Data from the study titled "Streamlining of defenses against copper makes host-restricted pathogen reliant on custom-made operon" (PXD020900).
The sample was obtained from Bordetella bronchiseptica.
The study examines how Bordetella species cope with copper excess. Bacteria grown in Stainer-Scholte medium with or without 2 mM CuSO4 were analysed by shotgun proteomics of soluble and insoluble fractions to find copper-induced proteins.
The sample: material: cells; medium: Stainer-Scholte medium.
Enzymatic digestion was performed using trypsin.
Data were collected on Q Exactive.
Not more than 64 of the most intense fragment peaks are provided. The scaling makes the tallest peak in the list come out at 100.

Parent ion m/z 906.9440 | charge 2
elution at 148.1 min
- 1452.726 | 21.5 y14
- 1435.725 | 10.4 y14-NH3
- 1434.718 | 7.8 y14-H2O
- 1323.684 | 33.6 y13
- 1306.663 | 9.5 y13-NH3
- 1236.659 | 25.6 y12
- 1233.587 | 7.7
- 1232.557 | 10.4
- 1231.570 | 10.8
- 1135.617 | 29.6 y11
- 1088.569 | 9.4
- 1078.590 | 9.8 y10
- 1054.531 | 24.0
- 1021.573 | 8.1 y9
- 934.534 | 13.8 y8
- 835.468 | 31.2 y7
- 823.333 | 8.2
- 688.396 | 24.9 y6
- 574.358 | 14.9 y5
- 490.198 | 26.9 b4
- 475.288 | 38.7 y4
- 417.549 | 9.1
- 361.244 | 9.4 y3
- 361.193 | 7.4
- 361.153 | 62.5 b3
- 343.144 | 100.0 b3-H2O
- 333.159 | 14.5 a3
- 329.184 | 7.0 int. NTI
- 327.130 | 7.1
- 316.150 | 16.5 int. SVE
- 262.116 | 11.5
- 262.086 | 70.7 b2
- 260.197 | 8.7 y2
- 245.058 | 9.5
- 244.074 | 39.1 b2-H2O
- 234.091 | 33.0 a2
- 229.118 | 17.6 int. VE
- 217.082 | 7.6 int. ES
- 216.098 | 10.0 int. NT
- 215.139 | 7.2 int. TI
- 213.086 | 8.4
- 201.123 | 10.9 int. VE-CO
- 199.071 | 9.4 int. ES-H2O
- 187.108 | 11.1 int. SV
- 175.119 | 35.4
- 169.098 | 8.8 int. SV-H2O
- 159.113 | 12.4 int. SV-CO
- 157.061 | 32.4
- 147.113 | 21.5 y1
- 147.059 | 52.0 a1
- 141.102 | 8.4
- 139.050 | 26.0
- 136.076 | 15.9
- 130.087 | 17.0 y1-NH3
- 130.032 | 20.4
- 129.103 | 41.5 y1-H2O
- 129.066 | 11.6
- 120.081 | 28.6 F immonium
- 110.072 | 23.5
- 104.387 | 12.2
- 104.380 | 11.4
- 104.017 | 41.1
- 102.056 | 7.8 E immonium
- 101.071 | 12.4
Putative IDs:
* C[Propionamide]SVESTGGSVFNVNTIK [0.75]
* something unlisted [0.25]
Neutral mass: 1811.873 Da